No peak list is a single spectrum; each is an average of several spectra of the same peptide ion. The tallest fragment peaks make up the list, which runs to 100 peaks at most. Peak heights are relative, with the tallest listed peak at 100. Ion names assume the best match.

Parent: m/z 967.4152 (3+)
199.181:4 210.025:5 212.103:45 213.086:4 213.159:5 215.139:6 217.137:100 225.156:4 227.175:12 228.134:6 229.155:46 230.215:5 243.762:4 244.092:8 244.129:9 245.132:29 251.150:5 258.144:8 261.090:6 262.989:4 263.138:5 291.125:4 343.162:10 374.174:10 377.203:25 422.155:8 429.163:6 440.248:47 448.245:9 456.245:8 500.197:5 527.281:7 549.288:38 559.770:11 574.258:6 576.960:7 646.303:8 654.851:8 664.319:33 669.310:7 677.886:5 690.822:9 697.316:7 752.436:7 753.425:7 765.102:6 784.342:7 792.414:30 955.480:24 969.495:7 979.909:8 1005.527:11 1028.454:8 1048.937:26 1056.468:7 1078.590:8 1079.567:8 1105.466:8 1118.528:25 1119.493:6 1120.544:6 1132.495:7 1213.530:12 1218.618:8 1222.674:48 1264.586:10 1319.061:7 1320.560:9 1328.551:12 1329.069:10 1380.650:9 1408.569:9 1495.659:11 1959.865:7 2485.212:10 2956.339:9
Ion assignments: a2 at 217.137, y5 at 549.288, y6 at 664.319, y7 at 792.414, b2 at 245.132, y17^2 at 1048.937, y3 at 377.203, y9 at 1118.528, y8 at 955.480, y22^2 at 1328.551, y20^2 at 1213.530, y12 at 1495.659, y9^2 at 559.770, b3 at 374.174, y22^2 M+1 at 1329.069, y11^2 at 690.822, y11 at 1380.650, y4 at 448.245, internal-KD at 244.129, y18^2 at 1105.466, y6-18 at 646.303, b9 at 1028.454, y2-18 at 258.144, internal-ME at 261.090, internal-LH at 251.150
Peptide call: IMETTDLHSN[Deamidated]MMDFDYYKDTATEK, probability 99%
Mods: deamidation on N10
Chemical formula: C124H186N28O46S3
Intensity explained: 48%
Bond coverage: 15 of 23
From protein: 2',3'-cyclic-nucleotide 2'-phosphodiesterase/3'-nucleotidase (cpdB, P08331)
Position in protein: 26-49
Species: Escherichia coli
Residues the ladder does not order: I1-M2, T5-D6, H8-S9, N10-M12, F14-D15, T22-K24

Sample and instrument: The sample was sourced from Escherichia coli. The peptide ions were fragmented by HCD.